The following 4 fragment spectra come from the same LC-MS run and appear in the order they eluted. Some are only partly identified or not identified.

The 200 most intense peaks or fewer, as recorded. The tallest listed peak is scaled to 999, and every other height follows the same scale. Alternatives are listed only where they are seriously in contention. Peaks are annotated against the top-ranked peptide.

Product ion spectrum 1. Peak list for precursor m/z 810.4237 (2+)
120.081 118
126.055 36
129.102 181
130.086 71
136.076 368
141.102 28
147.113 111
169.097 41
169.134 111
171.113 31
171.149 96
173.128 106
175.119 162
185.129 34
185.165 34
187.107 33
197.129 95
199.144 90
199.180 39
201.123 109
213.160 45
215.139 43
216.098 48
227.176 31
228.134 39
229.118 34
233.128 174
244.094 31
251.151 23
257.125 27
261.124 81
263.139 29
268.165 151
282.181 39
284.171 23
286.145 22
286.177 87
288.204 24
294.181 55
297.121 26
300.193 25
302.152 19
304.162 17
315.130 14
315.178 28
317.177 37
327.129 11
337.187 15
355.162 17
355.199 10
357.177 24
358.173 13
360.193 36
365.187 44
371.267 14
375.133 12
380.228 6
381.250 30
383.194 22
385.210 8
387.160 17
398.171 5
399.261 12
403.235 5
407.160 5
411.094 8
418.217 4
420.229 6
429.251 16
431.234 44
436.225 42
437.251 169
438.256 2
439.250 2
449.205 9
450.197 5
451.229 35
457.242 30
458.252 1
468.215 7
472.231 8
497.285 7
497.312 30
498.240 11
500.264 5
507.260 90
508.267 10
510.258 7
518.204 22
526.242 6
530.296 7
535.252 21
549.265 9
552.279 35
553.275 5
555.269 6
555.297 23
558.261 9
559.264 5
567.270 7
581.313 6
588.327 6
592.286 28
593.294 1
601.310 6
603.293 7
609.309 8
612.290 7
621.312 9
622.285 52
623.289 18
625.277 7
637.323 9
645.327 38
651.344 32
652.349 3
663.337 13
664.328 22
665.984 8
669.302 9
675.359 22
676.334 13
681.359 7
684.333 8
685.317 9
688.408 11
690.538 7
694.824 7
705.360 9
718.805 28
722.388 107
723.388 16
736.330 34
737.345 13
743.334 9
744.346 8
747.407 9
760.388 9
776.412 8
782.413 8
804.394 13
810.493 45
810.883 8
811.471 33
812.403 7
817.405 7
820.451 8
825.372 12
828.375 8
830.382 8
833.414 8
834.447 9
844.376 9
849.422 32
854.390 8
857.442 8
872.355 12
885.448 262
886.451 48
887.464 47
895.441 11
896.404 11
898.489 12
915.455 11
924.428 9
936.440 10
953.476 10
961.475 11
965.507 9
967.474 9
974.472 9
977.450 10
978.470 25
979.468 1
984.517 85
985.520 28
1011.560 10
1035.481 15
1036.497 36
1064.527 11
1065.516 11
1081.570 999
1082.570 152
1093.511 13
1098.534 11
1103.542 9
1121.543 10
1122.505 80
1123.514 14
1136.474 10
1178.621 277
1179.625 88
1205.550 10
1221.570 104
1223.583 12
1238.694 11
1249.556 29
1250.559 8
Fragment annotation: 147.113 (y1 +K) | 365.187 (y3 +SM) | 436.225 (y4 +A) | 507.260 (y5 +A) | 622.285 (y6 +N[Deamidated]) | 736.330 (y7 +N) | 849.422 (y8 +L) | 978.470 (y9 +E) | 1035.481 (y10 +G) | 1122.505 (y11 +S) | 1221.570 (y12 +V) | 199.144 (b2 +VV) | 286.177 (b3 +S) | 399.261 (b4 +I) | 129.102 (y1-H2O) | 130.086 (y1-NH3) | 261.124 (y2-NH3) | 418.217 (y4-H2O) | 268.165 (b3-H2O) | 381.250 (b4-H2O) | 171.149 (a2) | 371.267 (a4) | 508.267 (y5 isotope) | 623.289 (y6 isotope) | 979.468 (y9 isotope) | 1123.514 (y11 isotope)
Candidate: VVSIVSGELNN[Deamidated]AASMK - 95%
Modified residues: deamidation on N11; Calculated monoisotopic mass: 1618.8236 Da; Bond coverage: 13 of 15; Source protein: serine--tRNA ligase (G4VIZ9); Neutral mass: 1618.833 Da

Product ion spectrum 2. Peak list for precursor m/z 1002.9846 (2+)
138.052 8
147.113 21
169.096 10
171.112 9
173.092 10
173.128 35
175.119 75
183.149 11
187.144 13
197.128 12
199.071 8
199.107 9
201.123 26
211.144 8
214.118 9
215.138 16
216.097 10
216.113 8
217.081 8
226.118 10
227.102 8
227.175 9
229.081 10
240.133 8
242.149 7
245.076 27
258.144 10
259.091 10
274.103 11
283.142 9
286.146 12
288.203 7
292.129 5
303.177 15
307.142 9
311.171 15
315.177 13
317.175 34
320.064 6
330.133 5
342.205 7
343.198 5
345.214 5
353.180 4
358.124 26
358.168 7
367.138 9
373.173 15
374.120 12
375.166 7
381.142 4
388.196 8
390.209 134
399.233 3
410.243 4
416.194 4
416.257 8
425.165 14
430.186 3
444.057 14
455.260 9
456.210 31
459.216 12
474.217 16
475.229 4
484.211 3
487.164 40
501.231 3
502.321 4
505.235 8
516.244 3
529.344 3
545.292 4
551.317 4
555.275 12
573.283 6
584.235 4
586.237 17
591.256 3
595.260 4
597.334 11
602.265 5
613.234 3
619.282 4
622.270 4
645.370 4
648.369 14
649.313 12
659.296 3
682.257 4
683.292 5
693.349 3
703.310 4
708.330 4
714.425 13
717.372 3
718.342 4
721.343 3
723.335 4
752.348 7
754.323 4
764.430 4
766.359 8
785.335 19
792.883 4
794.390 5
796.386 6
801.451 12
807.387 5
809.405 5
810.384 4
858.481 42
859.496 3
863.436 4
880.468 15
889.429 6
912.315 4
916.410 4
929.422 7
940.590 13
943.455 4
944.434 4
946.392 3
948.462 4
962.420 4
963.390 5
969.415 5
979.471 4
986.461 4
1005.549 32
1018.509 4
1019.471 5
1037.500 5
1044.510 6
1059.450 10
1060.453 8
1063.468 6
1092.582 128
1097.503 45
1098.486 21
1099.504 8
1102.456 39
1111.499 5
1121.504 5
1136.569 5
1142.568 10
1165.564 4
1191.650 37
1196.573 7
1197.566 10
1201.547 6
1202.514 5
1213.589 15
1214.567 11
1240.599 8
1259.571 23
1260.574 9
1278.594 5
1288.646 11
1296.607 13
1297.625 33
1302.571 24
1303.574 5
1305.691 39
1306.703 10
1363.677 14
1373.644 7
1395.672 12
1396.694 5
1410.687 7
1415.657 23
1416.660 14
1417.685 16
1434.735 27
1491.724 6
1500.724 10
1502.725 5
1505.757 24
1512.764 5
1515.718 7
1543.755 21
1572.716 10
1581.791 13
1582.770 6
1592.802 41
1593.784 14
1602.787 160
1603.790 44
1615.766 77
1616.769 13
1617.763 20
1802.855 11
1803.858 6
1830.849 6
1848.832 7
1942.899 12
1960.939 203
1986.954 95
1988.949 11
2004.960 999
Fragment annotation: 175.119 (y1 +R) | 303.177 (y2 +Q) | 390.209 (y3 +S) | 505.235 (y4 +D) | 619.282 (y5 +N) | 929.422 (y7 +YF) | 1097.503 (y9 +PA) | 1196.573 (y10 +V) | 1297.625 (y11 +T) | 649.313 (y11++) | 201.123 (b2 +TV) | 425.165 (b4 +SD[Cation:Na]) | 809.405 (b8) | 1500.724 (b14) | 1615.766 (b15 +D) | 1830.849 (b17 +SQ) | 943.455 (y17-H2O++) | 173.128 (a2) | 1802.855 (a17) | 2004.960 (p) | 1197.566 (y10 isotope) | 1616.769 (b15 isotope) | 1617.763 (b15 2nd isotope) | 1803.858 (a17 isotope)
Candidate: TVSDAVITVPAYFNDSQR and a sodium ion in place of a proton (+21.982 Da), position not fixed by the fragments - 40%
Neutral mass: 2003.955 Da

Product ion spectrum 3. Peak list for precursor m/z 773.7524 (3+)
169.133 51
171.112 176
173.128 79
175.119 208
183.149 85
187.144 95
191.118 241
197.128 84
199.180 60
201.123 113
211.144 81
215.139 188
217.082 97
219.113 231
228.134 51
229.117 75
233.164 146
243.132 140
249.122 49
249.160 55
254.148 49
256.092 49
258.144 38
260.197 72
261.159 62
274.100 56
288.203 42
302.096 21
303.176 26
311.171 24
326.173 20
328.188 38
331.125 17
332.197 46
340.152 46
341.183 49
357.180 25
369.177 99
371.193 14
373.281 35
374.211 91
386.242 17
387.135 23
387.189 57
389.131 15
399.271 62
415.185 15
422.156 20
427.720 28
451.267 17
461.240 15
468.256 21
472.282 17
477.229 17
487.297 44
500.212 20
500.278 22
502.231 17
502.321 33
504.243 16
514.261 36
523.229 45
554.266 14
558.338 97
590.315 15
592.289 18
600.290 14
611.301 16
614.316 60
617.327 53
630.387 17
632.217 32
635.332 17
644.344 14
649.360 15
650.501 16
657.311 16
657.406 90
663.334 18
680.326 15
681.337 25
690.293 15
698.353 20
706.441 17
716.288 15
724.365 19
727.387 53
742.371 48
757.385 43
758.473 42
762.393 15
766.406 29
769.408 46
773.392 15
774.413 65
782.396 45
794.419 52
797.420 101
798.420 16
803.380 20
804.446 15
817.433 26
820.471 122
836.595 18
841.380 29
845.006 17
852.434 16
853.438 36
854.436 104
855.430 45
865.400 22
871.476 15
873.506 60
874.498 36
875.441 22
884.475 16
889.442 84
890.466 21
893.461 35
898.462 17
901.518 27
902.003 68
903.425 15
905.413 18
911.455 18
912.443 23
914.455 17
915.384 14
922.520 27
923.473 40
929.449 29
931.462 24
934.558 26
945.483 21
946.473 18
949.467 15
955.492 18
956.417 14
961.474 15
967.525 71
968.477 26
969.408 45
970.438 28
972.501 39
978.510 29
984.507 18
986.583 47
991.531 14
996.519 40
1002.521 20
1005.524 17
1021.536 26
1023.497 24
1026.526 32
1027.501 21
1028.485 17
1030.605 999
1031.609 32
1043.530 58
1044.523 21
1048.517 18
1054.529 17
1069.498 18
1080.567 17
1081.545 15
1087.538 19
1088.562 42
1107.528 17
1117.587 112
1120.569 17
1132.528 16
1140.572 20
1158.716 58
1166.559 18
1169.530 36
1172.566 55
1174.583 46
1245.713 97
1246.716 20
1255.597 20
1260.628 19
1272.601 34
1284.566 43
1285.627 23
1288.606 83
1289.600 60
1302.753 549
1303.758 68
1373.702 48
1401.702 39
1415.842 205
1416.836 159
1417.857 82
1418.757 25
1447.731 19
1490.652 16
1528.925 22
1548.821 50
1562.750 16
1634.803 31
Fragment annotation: 175.119 (y1 +R) | 303.176 (y2 +Q) | 374.211 (y3 +A) | 487.297 (y4 +L) | 558.338 (y5 +A) | 657.406 (y6 +V) | 820.471 (y7 +Y) | 1030.605 (y9 +PL) | 1158.716 (y10 +K) | 1245.713 (y11 +S) | 1302.753 (y12 +G) | 1415.842 (y13 +I) | 1528.925 (y14 +I) | 901.518 (y17++ +N[Deamidated]GT) | 171.112 (b2 +AV) | 387.189 (b4 +TD) | 254.148 (b3-H2O) | 369.177 (b4-H2O) | 500.212 (b5-H2O) | 1272.601 (b13-NH3) | 258.144 (internal IGS) | 386.242 (internal IGSK) | 1031.609 (y9 isotope) | 1246.716 (y11 isotope) | 1303.758 (y12 isotope) | 1416.836 (y13 isotope)
Candidate: AVTDMN[Deamidated]GTIIGSKPLYVALAQR - 85%
Modified residues: deamidation on N6; Calculated monoisotopic mass: 2318.2304 Da; Bond coverage: 16 of 21; Source protein: Polyadenylate-binding protein (G4VQ61); Neutral mass: 2318.235 Da

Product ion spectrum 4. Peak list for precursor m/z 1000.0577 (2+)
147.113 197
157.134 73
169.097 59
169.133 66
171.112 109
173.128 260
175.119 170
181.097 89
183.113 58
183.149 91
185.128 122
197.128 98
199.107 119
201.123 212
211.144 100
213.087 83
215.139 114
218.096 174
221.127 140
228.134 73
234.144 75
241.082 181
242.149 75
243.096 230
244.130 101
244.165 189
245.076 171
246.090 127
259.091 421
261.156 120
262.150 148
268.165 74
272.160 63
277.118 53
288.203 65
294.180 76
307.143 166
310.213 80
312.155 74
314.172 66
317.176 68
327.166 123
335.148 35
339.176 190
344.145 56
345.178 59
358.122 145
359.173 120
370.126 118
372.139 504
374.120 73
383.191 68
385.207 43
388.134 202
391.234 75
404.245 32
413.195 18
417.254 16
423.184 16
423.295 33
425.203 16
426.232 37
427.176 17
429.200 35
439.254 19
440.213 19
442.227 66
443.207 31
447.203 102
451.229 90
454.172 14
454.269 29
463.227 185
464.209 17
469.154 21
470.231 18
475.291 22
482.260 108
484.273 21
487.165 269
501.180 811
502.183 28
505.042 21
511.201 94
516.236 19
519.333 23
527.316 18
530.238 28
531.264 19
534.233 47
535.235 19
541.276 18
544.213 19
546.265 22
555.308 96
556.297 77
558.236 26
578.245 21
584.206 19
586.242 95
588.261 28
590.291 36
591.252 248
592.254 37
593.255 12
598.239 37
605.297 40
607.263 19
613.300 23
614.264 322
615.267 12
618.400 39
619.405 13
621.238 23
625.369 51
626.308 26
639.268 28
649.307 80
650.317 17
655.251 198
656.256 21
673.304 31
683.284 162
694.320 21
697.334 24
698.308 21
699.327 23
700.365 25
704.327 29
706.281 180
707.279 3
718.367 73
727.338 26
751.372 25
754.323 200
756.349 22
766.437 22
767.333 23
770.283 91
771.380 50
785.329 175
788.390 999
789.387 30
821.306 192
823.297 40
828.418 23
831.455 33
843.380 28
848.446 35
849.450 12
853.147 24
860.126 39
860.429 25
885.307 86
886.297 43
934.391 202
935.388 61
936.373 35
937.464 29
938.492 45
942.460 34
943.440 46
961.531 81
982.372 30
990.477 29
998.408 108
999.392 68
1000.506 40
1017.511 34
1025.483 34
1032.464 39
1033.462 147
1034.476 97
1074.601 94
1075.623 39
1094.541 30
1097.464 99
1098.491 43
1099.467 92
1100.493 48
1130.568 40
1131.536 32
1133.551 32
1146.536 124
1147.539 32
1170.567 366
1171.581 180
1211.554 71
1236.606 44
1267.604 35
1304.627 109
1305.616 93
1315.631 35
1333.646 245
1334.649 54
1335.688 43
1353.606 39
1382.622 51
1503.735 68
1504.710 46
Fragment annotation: 147.113 (y1 +K) | 244.165 (y2 +P) | 391.234 (y3 +F) | 519.333 (y4 +K) | 618.400 (y5 +V) | 848.446 (y7 +DD) | 961.531 (y8 +L) | 201.123 (b2 +TV) | 345.178 (b4 +SG) | 183.113 (b2-H2O) | 327.166 (b4-H2O) | 426.232 (b5-H2O) | 173.128 (a2) | 619.405 (y5 isotope) | 849.450 (y7 isotope)
Candidate: TVSGVN[Deamidated]GPLVILDDVKFPK - 60%
Neutral mass: 1998.101 Da

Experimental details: The sample was taken from Schistosoma mansoni. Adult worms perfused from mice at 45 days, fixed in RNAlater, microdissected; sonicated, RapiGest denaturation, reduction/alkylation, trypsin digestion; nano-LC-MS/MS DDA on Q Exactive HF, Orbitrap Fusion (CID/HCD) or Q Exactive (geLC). Experimental condition: material: male head; time: adult, 45 days after mouse infection; sex: male. Protein digestion was performed with trypsin.